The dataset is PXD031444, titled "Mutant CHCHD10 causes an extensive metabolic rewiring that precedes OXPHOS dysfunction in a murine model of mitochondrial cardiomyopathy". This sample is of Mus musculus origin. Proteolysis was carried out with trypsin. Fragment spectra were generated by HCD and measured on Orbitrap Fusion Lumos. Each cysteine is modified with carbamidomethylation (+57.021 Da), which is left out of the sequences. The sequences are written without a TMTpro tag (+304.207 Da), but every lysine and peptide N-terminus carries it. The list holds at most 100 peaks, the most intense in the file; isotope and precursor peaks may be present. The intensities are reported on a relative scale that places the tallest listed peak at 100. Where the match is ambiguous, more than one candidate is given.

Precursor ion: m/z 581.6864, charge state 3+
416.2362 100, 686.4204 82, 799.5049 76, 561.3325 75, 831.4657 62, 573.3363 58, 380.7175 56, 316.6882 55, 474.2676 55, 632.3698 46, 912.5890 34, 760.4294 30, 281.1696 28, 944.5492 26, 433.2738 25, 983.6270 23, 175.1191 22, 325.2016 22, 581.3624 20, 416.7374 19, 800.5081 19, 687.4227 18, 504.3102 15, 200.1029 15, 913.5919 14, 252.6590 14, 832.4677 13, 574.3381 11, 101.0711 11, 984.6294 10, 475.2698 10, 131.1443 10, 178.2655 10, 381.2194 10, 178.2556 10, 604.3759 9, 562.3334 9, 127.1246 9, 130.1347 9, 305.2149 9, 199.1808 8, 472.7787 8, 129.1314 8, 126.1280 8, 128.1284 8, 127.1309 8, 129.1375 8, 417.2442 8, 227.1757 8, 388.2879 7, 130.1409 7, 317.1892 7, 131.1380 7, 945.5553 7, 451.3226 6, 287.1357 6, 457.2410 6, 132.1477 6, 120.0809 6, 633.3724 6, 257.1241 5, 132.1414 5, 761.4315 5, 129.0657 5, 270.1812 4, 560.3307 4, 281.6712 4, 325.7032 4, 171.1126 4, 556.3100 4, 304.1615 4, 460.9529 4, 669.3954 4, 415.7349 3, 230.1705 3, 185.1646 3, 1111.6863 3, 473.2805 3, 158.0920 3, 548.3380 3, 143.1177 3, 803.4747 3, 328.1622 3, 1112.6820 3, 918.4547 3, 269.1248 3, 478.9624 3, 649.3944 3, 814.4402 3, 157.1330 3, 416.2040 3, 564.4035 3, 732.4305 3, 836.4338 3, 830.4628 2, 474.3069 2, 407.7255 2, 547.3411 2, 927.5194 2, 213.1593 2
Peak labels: immonium Q = 101.0711, reporter = 126.1280, reporter = 127.1246, reporter = 127.1309, reporter = 128.1284, AG internal = 129.0657, reporter = 129.1314, reporter = 129.1375, reporter = 130.1347, reporter = 130.1409, reporter = 131.1380, reporter = 131.1443, reporter = 132.1414, reporter = 132.1477, GL-CO internal = 143.1177, y1-NH3 = 158.0920, GL internal = 171.1126, y1 = 175.1191, LV-CO internal = 185.1646, LI-CO internal = 199.1808, AQ internal = 200.1029, LV internal = 213.1593, LI internal = 227.1757, GAQ internal = 257.1241, LVG internal = 270.1812, y2-NH3 = 287.1357, y2 = 304.1615, whole tag = 305.2149, AGAQ internal = 328.1622, b1 = 433.2738, y4-NH3 = 457.2410, y4 = 474.2676, y4 13C = 475.2698, b2 = 504.3102, y10-H2O(2+) = 547.3411, y5-NH3 = 556.3100, b3 = 561.3325, b3 13C = 562.3334, y5 = 573.3363, y5 13C = 574.3381, a4 = 604.3759, b4 = 632.3698, b4 13C = 633.3724, y6-NH3 = 669.3954, y6 = 686.4204, y6 13C = 687.4227, a5 = 732.4305, b5 = 760.4294, b5 13C = 761.4315, y7 = 799.5049, y7 13C = 800.5081, a6 = 803.4747, b6-NH3 = 814.4402, b6 = 831.4657, b6 13C = 832.4677, y8 = 912.5890, y8 13C = 913.5919, b7-NH3 = 927.5194, b7 = 944.5492, b7 13C = 945.5553, y9 = 983.6270, y9 13C = 984.6294, y10 = 1111.6863, y10 13C = 1112.6820
Leading candidate: QAGAQALILVGLER
P(correct): 99%
Lower-ranked matches: none
PTMs: only the fixed ones
Chemical formula: C71[13C]7H136N20[15N]2O22
Theoretical neutral mass: 1742.0375 Da
Mass error: -0.1 ppm
Matched intensity: 69%
Bonds covered: 12 of 13
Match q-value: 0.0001
From protein: Collagen alpha-3(VI) chain (Col6a3, E9PWQ3)
Protein positions: 1968-1981
Organism: Mus musculus
Neutral mass: 1742.037 Da